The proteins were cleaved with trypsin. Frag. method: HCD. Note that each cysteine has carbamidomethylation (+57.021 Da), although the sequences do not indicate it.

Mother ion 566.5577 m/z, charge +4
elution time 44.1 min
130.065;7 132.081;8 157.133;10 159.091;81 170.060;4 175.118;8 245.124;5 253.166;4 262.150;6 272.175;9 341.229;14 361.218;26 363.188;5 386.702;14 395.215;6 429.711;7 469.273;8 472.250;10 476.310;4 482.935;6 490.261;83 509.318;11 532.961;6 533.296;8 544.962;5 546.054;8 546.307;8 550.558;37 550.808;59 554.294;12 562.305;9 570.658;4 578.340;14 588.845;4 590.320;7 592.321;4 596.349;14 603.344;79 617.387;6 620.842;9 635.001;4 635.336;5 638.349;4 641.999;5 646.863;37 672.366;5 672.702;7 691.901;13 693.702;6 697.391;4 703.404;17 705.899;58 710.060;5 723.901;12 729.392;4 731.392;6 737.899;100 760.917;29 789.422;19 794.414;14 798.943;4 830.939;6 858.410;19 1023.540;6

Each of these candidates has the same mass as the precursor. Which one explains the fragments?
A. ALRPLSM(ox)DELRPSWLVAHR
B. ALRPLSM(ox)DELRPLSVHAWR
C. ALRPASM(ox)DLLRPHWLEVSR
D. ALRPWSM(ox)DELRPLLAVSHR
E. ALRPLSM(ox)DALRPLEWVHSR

The peptide is ALRPASM(ox)DLLRPHWLEVSR (C).

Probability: 0.99
Explained peaks: 157.133 a2; 159.091 W immonium; 175.118 y1; 245.124 y2-NH3; 262.150 y2; 341.229 b3; 361.218 y3; 363.188 b7-H2O 2+; 386.702 y6-NH3 2+; 395.215 y6 2+; 429.711 b8 2+; 469.273 y11 3+; 472.250 y4-H2O; 490.261 y4; 509.318 b5; 550.558 precursor-CH4SO 4+; 550.808 precursor-CH4SO 4+ isotope; 554.294 b14 3+; 562.305 precursor-NH3 4+; 578.340 b6-H2O; 590.320 y9 2+; 596.349 b6; 603.344 y5; 620.842 b11 2+; 635.001 b16 3+; 635.336 b16 3+ isotope; 638.349 y10-NH3 2+; 646.863 y10 2+; 693.702 y17 3+; 703.404 y11 2+; 729.392 b13-NH3 2+; 731.392 y18 3+; 737.899 b13 2+; 760.917 y12 2+; 789.422 y6; 794.414 b8-CH4SO; 830.939 b14 2+; 858.410 b8; 1023.540 y8